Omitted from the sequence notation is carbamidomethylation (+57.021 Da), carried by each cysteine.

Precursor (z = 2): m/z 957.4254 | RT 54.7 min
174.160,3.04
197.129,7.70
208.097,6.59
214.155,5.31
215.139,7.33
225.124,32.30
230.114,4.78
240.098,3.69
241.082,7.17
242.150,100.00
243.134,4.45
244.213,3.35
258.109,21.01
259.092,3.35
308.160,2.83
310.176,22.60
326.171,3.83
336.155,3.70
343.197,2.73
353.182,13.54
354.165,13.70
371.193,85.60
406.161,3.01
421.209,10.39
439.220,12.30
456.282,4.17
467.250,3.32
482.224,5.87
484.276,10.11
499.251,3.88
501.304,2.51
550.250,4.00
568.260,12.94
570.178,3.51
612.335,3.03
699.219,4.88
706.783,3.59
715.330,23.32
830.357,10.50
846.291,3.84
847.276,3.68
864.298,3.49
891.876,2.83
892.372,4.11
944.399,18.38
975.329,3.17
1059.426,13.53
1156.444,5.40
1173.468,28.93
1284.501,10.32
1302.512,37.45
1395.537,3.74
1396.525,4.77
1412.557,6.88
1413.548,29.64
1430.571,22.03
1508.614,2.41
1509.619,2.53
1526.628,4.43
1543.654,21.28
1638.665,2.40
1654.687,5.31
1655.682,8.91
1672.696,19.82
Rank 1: LQELQENDNDFEEYK
Conf.: very high
Elemental formula: C82H120N20O33; Mass error: +1.9 ppm; Share of listed intensity explained: 90%; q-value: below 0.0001; Protein match: Myosin heavy chain (EHI_110180, C4LU72); Location: 1948-1962; Protein's organism: Entamoeba histolytica; Residues the ladder does not order: L1-Q2, Y14-K15
Annotated peaks: 214.155 (a(2)); 215.139 (int(EL-CO)); 225.124 (b(2)-NH3); 230.114 (int(QE-CO)); 240.098 (int(QE-H2O)); 241.082 (int(EE-H2O)); 242.150 (b(2)); 243.134 (int(EL)); 258.109 (int(QE)); 259.092 (int(EE)); 310.176 (y(2)); 343.197 (a(3)); 353.182 (b(3)-H2O); 354.165 (b(3)-NH3); 371.193 (b(3)); 406.161 (int(FEE)); 421.209 (y(3)-H2O); 439.220 (y(3)); 456.282 (a(4)); 467.250 (b(4)-NH3); 484.276 (b(4)); 499.251 (int(QELQ)); 550.250 (y(4)-H2O); 568.260 (y(4)); 612.335 (b(5)); 706.783 (y(11)-H2O++); 715.330 (y(5)); 830.357 (y(6)); 891.876 (y(14)-H2O++); 892.372 (y(14)-NH3++); 944.399 (y(7)); 1059.426 (y(8)); 1156.444 (y(9)-NH3); 1173.468 (y(9)); 1284.501 (y(10)-H2O); 1302.512 (y(10)); 1412.557 (y(11)-H2O); 1413.548 (y(11)-NH3); 1430.571 (y(11)); 1526.628 (y(12)-NH3); 1543.654 (y(12)); 1654.687 (y(13)-H2O); 1655.682 (y(13)-NH3); 1672.696 (y(13))

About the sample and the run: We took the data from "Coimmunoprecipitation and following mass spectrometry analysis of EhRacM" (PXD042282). The sample material stems from Entamoeba histolytica HM-1:IMSS. Experimental condition: strain: HM-1:IMSS; material: trophozoites; genotype: empty vector (pEhEx-HA mock); treatment: DSP crosslinking; medium: BIS medium; extract: anti-HA co-immunoprecipitation eluate. Peptides were generated by digestion with trypsin. The instrument was Orbitrap Fusion Lumos.